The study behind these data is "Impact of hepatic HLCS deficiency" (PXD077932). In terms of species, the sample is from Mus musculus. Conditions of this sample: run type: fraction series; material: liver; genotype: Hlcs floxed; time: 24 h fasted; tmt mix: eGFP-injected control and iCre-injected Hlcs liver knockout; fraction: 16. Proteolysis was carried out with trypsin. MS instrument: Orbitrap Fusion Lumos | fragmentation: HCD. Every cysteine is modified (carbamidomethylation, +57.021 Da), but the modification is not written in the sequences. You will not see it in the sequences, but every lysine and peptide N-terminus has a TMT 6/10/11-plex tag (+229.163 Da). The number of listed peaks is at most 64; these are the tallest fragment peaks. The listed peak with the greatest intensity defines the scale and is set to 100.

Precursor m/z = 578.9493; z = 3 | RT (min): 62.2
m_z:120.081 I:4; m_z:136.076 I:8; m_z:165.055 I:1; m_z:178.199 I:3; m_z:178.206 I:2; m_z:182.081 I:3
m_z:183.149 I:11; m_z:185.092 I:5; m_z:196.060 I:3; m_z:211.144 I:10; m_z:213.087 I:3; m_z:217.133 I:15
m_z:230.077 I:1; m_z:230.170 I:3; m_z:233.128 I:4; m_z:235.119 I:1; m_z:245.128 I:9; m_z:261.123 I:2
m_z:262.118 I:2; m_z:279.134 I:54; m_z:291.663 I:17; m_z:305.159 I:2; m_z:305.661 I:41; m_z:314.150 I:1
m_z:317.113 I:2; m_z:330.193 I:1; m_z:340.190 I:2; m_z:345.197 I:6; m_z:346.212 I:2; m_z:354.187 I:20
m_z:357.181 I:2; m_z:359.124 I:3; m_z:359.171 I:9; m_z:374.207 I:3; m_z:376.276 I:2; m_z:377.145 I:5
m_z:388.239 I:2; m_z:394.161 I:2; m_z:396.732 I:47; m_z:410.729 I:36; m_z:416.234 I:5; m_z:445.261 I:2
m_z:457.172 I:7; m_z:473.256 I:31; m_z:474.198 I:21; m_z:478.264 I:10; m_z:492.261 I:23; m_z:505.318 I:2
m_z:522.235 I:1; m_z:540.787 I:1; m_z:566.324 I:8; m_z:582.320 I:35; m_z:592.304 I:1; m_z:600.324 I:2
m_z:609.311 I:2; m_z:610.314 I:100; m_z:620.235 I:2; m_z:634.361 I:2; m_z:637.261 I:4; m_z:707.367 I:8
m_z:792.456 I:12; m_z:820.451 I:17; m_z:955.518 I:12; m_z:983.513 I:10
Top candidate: DAGHPLYPFNDPY - 99%
PTMs: only the fixed ones; Molecular formula: C79[13C]4H112N17[15N]O23; Monoisotopic mass: 1733.8252 Da; Explained intensity: 81%; Cleavages seen: 11 of 12
Peak labels: 610.314 is b4; 279.134 is y2; 305.661 is b4++; 410.729 is b6++; 582.320 is a4; 473.256 is b3; 492.261 is b7++; 474.198 is int(PFND); 354.187 is b5++; 820.451 is b6; 217.133 is int(PF-CO); 955.518 is a7; 792.456 is a6; 183.149 is int(PL-CO); 983.513 is b7; 211.144 is int(PL); 245.128 is int(PF); 359.171 is int(PFN); 707.367 is b5; 136.076 is Y immonium; 345.197 is b1; 416.234 is b2; 185.092 is int(DP-CO); 377.145 is int(FND); 637.261 is y5-H2O; 120.081 is F immonium; 374.207 is int(PLY); 230.170 is tag ion; 182.081 is y1; 213.087 is int(DP); 261.123 is y2-H2O; 394.161 is y3; 388.239 is a2; 445.261 is a3; 262.118 is int(FN); 540.787 is b8++; 230.077 is int(ND); 592.304 is b4-H2O; 522.235 is int(YPFN); 235.119 is int(HP)